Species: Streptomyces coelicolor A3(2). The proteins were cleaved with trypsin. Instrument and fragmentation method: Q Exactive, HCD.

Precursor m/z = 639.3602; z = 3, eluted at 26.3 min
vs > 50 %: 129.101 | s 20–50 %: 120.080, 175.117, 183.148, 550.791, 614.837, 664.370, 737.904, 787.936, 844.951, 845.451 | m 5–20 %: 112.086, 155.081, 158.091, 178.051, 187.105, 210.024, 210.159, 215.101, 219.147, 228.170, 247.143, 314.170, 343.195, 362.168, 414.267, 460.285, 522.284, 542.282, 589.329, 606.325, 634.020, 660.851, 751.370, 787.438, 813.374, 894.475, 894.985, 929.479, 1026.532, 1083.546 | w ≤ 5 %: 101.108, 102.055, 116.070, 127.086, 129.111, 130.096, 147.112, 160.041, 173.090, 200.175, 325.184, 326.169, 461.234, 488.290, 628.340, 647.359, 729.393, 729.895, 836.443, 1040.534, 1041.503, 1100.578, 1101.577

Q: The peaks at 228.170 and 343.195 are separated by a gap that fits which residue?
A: Between the peaks lies a gap of 115.025, matching aspartate (D), for which the residue mass is 115.027.

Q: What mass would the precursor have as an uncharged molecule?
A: 1915.059 Da [(m/z − 1.00728) × 3].

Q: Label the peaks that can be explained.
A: 175.117 y1 +R; 460.285 y4 +TAI; 522.284 y10²⁺; 1100.578 y11 +G; 550.791 y11²⁺; 614.837 y12²⁺ +K; 737.904 y14²⁺ +FV; 787.438 y15²⁺ +V; 844.951 y16²⁺ +D; 228.170 b2 +KV; 343.195 b3 +D; 589.329 b5 +VF; 664.370 b13²⁺; 158.091 y1-NH3; 929.479 y9-NH3; 1026.532 y10-NH3; 1083.546 y11-NH3; 542.282 y11-NH3²⁺; 606.325 y12-NH3²⁺; 729.393 y14-NH3²⁺; 836.443 y16-NH3²⁺; 210.159 b2-H2O; 325.184 b3-H2O; 326.169 b3-NH3; 101.108 a1; 200.175 a2; 127.086 int GP-CO; 155.081 int GP; 173.090 int TA; 187.105 int VD-CO; 215.101 int VD; 219.147 int VF-CO; 247.143 int VF; 314.170 int VDV; 362.168 int DVF; 461.234 int VDVF; 102.055 imm. E; 112.086 imm. R-NH3; 120.080 imm. F; 729.895 y14-NH3²⁺ 13C; 787.936 y15²⁺ 13C; 845.451 y16²⁺ 13C; 1101.577 y11 13C

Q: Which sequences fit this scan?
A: KVDVFVKGPGSGRETAIR - secure

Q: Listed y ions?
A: y1, y4, y10, y11, y12, y14, y15 and y16.

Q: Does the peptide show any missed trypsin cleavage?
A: The sequence shows 3: after K1, K7 and R13.